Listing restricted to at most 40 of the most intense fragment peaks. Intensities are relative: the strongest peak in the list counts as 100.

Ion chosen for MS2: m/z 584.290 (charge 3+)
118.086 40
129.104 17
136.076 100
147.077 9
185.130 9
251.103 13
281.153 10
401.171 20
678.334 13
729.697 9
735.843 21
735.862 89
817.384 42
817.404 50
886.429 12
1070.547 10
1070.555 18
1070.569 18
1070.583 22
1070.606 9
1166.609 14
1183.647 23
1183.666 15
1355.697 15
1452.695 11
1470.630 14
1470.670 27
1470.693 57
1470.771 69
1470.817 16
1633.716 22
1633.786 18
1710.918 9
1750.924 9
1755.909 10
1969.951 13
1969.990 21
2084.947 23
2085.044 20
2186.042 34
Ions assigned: {"y1": 118.086, "y2": 281.153, "b2": 185.130, "b9": 1070.555, "b10": 1183.647, "b12": 1355.697, "b12++": 678.334, "b13": 1470.693, "b13++": 735.862, "b14": 1633.786, "b14++": 817.384, "b10-NH3": 1166.609, "b13-H2O": 1452.695, "int. SY": 251.103, "int. LGDD": 401.171, "imm Y": 136.076}
Possible peptides: {"IAKKTYDSYLGDDYV": "90%"}
Elemental formula: C80H119N17O27
Calculated mass: 1749.8461 Da
Intensity explained: 51%
Backbone bonds with an ion: 6 of 14

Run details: The sample originates from Homo sapiens. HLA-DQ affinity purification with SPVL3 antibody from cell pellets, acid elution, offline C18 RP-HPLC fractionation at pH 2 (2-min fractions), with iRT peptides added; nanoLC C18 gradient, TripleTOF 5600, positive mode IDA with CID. Recorded for this sample: run type: fraction series; strain: IHW09023; material: HLA-homozygous B lymphoblastoid cells; medium: RPMI with 15% fetal bovine serum and sodium pyruvate; extract: HLA-DQ-bound peptides (SPVL3 antibody affinity eluate); fraction: RP-HPLC fraction 21. The peptides went into the measurement without being digested by a protease. The mass spectrometer was TripleTOF 5600.